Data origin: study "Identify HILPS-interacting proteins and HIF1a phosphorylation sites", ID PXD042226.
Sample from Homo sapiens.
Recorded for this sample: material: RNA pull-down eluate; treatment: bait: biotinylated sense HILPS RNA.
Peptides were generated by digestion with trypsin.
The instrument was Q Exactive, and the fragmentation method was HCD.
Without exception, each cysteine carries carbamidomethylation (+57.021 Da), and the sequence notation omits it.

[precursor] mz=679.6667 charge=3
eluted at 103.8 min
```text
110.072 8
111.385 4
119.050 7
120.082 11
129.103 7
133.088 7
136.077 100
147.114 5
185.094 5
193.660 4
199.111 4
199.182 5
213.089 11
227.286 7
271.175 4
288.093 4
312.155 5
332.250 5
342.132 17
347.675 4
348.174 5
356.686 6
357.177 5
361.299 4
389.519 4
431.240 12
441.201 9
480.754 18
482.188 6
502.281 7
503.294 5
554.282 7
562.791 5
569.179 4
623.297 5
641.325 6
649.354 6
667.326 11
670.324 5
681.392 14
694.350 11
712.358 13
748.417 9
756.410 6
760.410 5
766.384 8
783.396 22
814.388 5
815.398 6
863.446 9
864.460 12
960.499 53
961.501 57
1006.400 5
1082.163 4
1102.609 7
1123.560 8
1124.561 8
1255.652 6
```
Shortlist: {"PEDVLSAAMYPDVFAHFK": "99%"}
Precursor error: +3.4 ppm
Matched intensity: 71%
Bond coverage: 14 of 17
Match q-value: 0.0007
From protein: Pyruvate carboxylase, mitochondrial (PC, P11498)
Protein positions: 1004-1021
Cleavage: one end was not made by the enzyme
Residues the ladder does not order: P1-D3, H16-F17
Fragment ions: 147.11 y1, 431.24 y3, 502.28 y4, 649.35 y5, 748.42 y6, 863.45 y7, 960.50 y8, 480.75 y8^2+, 1123.56 y9, 342.13 b3, 441.20 b4, 554.28 b5, 641.33 b6, 712.36 b7, 783.40 b8, 129.10 y1-H2O, 694.35 b7-H2O, 199.11 a2, 185.09 internal-PD-CO, 213.09 internal-PD, 312.16 internal-PDV, 667.33 internal-PDVFAH, 110.07 H immonium, 120.08 F immonium, 136.08 Y immonium, 961.50 y8 M+1, 1124.56 y9 M+1